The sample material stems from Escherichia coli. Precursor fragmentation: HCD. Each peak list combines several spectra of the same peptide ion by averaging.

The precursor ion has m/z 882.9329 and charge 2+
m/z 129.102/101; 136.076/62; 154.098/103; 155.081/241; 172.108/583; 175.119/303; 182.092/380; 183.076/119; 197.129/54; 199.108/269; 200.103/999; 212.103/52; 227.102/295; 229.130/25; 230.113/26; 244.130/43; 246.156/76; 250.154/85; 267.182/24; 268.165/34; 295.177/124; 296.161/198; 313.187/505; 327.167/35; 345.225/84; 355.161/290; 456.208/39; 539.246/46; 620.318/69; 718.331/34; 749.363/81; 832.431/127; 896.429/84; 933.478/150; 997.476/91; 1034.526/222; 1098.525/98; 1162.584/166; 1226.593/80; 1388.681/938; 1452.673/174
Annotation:
200.10  b2
1388.68  y12-CH4SO
172.11  a2
313.19  b3
182.09  b2-H2O
175.12  y1
227.10  int(PE)
355.16  int(PEQ)
199.11  int(PE-CO)
1034.53  y9-CH4SO
296.16  b3-NH3
1452.67  y12
1162.58  y10-CH4SO
933.48  y8-CH4SO
832.43  y7-CH4SO
295.18  b3-H2O
183.08  b2-NH3
1098.53  y9
997.48  y8
896.43  y7
345.23  y3
749.36  y6
1226.59  y10
246.16  y2
620.32  y5
212.10  int(QT-H2O)
456.21  int(PEQT)
718.33  y12-NH3(2+)
230.11  int(QT)
229.13  y2-NH3
Hits:
  QAIPEQTTFEQM[Oxidation]VAR - 0.99
Elemental formula: C75H121N21O26S | Calculated monoisotopic mass: 1763.8512 Da | Matched intensity: 89% | Backbone bonds with an ion: 11 of 14 | From protein: Isochorismate synthase EntC (entC, P0AEJ2) | Species: Escherichia coli | Order not shown by the fragments: Q1-A2, P4-E5, Q11-M12